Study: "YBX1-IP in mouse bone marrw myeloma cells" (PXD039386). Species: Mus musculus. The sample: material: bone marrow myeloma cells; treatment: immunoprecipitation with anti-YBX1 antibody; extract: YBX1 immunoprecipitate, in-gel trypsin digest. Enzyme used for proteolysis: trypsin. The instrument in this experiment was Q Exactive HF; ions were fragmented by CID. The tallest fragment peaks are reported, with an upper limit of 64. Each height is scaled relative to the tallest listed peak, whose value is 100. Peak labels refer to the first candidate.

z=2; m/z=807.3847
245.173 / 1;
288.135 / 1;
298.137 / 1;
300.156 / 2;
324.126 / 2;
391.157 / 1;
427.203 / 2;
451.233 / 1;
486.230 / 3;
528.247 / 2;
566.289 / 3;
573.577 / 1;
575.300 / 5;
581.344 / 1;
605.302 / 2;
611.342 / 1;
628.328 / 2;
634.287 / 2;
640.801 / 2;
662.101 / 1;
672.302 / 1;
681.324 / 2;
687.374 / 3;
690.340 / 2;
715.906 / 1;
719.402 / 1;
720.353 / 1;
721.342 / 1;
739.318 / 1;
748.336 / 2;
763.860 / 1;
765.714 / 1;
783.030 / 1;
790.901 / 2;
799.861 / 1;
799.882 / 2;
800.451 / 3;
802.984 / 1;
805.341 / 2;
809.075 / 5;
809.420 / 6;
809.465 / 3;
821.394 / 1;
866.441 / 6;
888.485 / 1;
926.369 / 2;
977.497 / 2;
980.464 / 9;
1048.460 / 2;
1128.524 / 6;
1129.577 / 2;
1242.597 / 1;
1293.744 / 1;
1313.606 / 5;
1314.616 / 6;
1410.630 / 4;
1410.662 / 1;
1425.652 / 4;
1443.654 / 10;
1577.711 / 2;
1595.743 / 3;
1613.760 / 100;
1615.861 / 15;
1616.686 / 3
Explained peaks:
- 566.29: y5
- 681.32: y6
- 809.42: y7
- 866.44: y8
- 1128.52: y10
- 1314.62: y11
- 1443.65: y12
- 300.16: b3
- 486.23: b4
- 748.34: b6
- 805.34: b7
- 1048.46: b9
- 1425.65: y12-H2O
- 1613.76: prec
Sequence: AVEWFDGKDFQGSK
ID confidence: confident
Calculated monoisotopic mass: 1612.7522 Da
Error: +1.7 ppm
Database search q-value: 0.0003
Species: Mus musculus
Observed mass: 1612.755 Da